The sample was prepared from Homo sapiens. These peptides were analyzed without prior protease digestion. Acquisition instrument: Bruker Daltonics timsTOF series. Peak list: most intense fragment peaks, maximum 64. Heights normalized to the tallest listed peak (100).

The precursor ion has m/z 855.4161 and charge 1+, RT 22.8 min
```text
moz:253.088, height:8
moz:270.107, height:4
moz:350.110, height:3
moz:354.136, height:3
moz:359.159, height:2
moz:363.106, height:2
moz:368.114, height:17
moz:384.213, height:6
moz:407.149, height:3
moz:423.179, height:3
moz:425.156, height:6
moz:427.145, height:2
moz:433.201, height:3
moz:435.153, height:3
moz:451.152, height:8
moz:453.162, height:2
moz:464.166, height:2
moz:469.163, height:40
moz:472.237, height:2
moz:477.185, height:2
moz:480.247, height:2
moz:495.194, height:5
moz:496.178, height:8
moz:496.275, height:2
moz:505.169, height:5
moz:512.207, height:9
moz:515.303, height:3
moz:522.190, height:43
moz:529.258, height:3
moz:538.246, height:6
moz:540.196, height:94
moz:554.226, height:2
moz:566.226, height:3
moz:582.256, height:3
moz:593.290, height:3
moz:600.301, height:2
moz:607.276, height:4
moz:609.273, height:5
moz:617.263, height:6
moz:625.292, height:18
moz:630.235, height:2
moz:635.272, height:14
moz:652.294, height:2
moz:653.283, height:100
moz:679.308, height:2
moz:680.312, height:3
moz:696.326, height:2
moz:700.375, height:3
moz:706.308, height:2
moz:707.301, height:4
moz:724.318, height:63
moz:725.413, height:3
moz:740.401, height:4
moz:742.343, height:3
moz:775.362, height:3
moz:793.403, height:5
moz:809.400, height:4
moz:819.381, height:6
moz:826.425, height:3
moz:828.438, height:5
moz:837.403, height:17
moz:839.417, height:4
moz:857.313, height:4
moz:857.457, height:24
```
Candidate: DHDTAIAL, probability 0.99
Modified residues: none
Calculated mass: 854.4134 Da
Share of listed intensity explained: 70%
Bonds covered: 7 of 7
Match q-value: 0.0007
Protein: Plexin-C1 (PLXNC1, O60486)
Protein's organism: Homo sapiens
Stretches of unproven order: none
Fragment matches:
253.088 → b2
354.136 → internal HDT
368.114 → b3
451.152 → b4-H2O
469.163 → b4
512.207 → a5
522.190 → b5-H2O
540.196 → b5
625.292 → a6
635.272 → b6-H2O
653.283 → b6
696.326 → a7
706.308 → b7-H2O
724.318 → b7
740.401 → y7
837.403 → parent-H2O